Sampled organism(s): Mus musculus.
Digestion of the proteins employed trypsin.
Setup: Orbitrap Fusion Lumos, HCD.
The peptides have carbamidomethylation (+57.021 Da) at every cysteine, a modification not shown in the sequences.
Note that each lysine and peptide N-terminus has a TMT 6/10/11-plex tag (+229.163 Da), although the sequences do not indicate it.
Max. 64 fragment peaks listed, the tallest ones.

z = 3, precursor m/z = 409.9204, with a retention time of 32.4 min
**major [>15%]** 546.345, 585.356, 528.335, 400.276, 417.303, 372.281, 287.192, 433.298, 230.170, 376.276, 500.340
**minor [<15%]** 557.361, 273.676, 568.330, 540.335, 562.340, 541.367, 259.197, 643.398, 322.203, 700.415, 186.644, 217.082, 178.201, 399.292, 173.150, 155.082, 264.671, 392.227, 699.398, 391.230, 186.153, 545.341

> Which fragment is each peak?
546.345 (y3); 585.356 (b4); 528.335 (b3); 400.276 (b2); 372.281 (a2); 287.192 (b1); 433.298 (y2); 230.170 (cleaved tag); 376.276 (y1); 500.340 (a3); 557.361 (a4); 273.676 (y3(2+)); 568.330 (b4-17); 259.197 (a1); 643.398 (y4); 322.203 (y4(2+)); 700.415 (y5); 155.082 (internal GP)

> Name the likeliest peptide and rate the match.
1) GLQGPP(ox)GK (0.90)

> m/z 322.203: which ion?
What appears at m/z 322.203 is y4(2+), namely the last 4 residues (PPGK), charge 2+.

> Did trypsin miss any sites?
Zero missed sites.

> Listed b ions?
b1, b2, b3 and b4.